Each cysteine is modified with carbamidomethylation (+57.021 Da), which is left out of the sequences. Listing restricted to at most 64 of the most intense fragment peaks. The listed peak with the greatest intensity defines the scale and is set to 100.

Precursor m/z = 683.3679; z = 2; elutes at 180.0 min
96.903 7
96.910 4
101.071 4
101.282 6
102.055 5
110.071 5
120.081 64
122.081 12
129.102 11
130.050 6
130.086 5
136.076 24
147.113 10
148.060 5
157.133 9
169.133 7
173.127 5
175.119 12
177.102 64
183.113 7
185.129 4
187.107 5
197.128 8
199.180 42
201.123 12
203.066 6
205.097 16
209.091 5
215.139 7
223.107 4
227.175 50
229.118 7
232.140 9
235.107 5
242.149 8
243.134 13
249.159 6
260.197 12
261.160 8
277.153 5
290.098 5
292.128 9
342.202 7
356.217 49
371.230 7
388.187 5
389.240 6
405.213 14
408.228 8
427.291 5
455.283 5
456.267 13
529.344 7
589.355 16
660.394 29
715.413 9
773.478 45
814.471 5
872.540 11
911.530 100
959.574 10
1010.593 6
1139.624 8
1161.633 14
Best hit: GFSDSVLASLEIK
Probability: 99%
Modifications: none
Elemental formula: C61H100N14O21
Precursor mass error: +1.8 ppm
Matched intensity: 43%
Backbone bonds with an ion: 10 of 12
Measured neutral mass: 1364.721 Da
Peak identities: 147.113 is y1, 260.197 is y2, 389.240 is y3, 589.355 is y5, 660.394 is y6, 773.478 is y7, 872.540 is y8, 959.574 is y9, 1161.633 is y11, 205.097 is b2, 292.128 is b3, 129.102 is y1-H2O, 130.086 is y1-NH3, 371.230 is y3-H2O, 177.102 is a2, 290.098 is int SDS, 356.217 is int LEI, 102.055 is E immonium, 120.081 is F immonium

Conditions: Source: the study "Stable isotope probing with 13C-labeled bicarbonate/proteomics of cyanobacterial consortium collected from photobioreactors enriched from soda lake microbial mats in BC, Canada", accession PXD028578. organism=Phormidium sp. OSCR. Cleavage enzyme: trypsin. The instrument was Q Exactive, and the fragmentation method was HCD.